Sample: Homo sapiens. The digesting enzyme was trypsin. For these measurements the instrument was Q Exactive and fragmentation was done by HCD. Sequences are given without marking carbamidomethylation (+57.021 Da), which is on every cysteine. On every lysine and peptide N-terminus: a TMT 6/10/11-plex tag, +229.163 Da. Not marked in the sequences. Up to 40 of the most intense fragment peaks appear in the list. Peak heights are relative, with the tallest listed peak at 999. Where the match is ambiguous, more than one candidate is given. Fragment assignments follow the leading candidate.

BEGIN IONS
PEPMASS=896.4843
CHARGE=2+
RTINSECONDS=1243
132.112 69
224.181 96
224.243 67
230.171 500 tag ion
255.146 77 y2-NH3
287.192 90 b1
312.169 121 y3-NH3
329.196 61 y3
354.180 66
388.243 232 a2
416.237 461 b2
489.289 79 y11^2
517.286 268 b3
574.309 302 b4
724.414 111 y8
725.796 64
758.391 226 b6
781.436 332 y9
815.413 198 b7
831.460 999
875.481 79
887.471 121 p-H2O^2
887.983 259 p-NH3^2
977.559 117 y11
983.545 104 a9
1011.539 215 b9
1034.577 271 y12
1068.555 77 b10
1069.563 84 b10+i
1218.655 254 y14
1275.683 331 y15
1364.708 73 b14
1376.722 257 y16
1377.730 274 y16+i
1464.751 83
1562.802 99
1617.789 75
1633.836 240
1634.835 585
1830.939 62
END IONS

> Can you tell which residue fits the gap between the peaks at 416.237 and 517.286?
The separation is 101.049, consistent with threonine (T) at residue mass 101.048.

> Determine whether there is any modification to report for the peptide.
Negative.

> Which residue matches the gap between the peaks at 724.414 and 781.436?
Difference 57.022, in line with glycine (G) (residue mass 57.021).

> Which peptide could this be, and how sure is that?
1. GETGPSGPVGPAGAVGPR (99%)

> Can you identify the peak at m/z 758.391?
Peak m/z 758.391 -> b6: the first 6 residues (GETGPS), charge 1+.

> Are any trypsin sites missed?
No missed cleavages.